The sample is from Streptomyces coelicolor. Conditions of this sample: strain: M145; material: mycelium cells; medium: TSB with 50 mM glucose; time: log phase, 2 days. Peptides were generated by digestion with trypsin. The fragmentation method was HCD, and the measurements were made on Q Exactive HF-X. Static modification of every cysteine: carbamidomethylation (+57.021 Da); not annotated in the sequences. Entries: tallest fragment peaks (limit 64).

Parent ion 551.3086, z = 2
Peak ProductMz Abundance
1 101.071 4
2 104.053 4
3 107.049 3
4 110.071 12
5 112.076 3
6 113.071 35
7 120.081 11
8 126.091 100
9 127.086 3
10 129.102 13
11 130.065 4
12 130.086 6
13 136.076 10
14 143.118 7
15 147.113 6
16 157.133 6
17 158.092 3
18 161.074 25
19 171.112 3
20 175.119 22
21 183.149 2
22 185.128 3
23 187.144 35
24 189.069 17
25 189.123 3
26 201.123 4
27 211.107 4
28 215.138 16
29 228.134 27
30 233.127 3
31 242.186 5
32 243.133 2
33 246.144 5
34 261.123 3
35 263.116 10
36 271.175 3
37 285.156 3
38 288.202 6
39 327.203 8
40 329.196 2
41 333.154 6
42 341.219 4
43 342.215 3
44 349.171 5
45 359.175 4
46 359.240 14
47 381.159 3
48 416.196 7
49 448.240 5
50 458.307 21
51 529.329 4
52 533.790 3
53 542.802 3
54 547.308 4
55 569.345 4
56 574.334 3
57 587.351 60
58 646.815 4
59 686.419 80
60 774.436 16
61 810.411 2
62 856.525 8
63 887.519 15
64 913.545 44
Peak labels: y1 +R = 175.119, y2 +L = 288.202, y3 +A = 359.240, y4 +V = 458.307, y5 +E = 587.351, y6 +V = 686.419, y7 +K(ac) = 856.525, y8 +G = 913.545, b2 +GM = 189.069, b4 +GK(ac) = 416.196, y1-NH3 = 158.092, y2-NH3 = 271.175, y3-NH3 = 342.215, y5-H2O = 569.345, a2 = 161.074, internal-AL-CO = 157.133, internal-VA = 171.112, internal-AL = 185.128, internal-GK(ac) = 228.134, internal-GK(ac)V = 327.203, internal-MGK(ac) = 359.175, M immonium = 104.053, K(ac)-NH3 immonium = 126.091, K(ac) immonium = 143.118
Peptide matches:
1. GMGK(ac)VEVALR: 99%
Modifications: acetylation on K4
Elemental formula: C47H84N14O14S
Calculated mass: 1100.6012 Da
Precursor error: +1.3 ppm
Intensity explained: 63%
Cleavages seen: 8 of 9
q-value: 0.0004
Protein match: TerD domain-containing protein (SCO5806, O69982)
Species: Streptomyces coelicolor
Residues the ladder does not order: G1-M2